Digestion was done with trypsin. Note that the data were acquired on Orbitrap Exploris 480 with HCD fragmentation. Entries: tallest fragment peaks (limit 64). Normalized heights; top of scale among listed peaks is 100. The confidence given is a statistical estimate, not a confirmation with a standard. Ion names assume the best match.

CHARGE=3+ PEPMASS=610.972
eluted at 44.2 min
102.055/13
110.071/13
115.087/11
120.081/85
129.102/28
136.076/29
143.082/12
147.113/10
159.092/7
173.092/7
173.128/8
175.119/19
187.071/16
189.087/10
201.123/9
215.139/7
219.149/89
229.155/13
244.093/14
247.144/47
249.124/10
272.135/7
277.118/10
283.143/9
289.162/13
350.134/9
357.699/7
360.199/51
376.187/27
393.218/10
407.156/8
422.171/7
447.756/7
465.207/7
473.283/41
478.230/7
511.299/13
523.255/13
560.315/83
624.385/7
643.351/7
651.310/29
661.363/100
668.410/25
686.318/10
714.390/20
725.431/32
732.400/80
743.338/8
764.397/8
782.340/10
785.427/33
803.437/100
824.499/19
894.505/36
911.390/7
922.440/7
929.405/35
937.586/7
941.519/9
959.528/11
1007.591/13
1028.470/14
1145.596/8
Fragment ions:
175.119  y1+
289.162  y2+
360.199  y3+
473.283  y4+
560.315  y5+
661.363  y6+
732.400  y7+
803.437  y8+
959.528  y10+
1145.596  y12+
247.144  b2+
376.187  b3+
523.255  b4+
686.318  b5+
743.338  b6+
929.405  b8+
1028.470  b9+
272.135  y2-NH3+
643.351  y6-H2O+
714.390  y7-H2O+
357.699  y7-H2O++
785.427  y8-H2O+
393.218  y8-H2O++
941.519  y10-H2O+
911.390  b8-H2O+
219.149  a2+
115.087  int. AA-CO
143.082  int. AA
173.092  int. AT
173.128  int. SL-CO
187.071  int. GE
189.087  int. TS
201.123  int. SL
244.093  int. GEG
249.124  int. EF-CO
277.118  int. EF
350.134  int. YGE
407.156  int. YGEG
102.055  imm. E
120.081  imm. F
136.076  imm. Y
Peptide call: FVEFYGEGVAATSLANR
Assignment confidence: secure, 99%
Chemical formula: C83H123N21O26
Theoretical neutral mass: 1829.8948 Da
Bond coverage: 15 of 16
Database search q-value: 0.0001
Protein: Aconitate hydratase (acnA, A0ABY3H1X5)
Residues: 275-291
Species: Streptomyces albidoflavus
Precursor neutral mass: 1829.894 Da
Residues whose order the peaks leave open: F1-V2